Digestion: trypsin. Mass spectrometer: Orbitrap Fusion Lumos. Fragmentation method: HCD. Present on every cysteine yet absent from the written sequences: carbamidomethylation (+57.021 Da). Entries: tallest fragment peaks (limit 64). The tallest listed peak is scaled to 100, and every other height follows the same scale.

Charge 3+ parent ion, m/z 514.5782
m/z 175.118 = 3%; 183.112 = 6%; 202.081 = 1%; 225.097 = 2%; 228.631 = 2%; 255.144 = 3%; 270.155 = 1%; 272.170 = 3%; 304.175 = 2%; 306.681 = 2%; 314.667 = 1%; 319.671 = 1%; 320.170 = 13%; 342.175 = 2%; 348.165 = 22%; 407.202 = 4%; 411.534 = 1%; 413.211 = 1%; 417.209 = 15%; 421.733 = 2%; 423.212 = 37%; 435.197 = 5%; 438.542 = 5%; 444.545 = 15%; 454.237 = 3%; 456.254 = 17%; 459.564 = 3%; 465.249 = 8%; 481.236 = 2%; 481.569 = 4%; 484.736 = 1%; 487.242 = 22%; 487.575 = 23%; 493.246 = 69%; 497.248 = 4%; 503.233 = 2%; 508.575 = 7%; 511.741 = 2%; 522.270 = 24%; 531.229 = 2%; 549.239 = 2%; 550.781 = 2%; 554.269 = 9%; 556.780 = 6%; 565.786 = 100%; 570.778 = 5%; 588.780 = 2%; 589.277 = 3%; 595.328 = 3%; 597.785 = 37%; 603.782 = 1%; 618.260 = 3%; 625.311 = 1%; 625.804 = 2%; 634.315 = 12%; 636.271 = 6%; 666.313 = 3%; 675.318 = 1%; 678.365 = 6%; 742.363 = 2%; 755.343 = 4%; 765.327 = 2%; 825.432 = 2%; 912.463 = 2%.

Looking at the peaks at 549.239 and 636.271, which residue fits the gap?
Delta = 87.032; match: serine (S) (residue mass 87.032).

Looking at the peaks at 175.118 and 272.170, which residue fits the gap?
A gap of 97.052 fits proline (P), residue mass 97.053.

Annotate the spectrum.
- 175.118: y1 +R
- 272.170: y2 +P
- 456.254: y4 +PS
- 228.631: y4++
- 306.681: y5++ +R
- 497.248: y8++ +SFM[+15.9949]
- 554.269: y9++ +N
- 597.785: y10++ +S
- 666.313: y11++ +H
- 444.545: y11+++
- 348.165: b3 +[-17.0265]-QVH
- 435.197: b4 +S
- 549.239: b5 +N
- 636.271: b6 +S
- 255.144: y2-NH3
- 342.175: y3-NH3
- 595.328: y5-NH3
- 742.363: y6-NH3
- 465.249: y8-CH4SO++
- 522.270: y9-CH4SO++
- 565.786: y10-CH4SO++
- 588.780: y10-H2O++
- 589.277: y10-NH3++
- 634.315: y11-CH4SO++
- 531.229: b5-H2O
- 618.260: b6-H2O
- 765.327: b7-H2O
- 183.112: a2
- 320.170: a3
- 407.202: a4
- 493.246: prec-CH4SO+++
- 508.575: prec-H2O+++

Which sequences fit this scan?
[-17.0265]-QVHSNSFM[+15.9949]RPSPR
Probability correct: 99%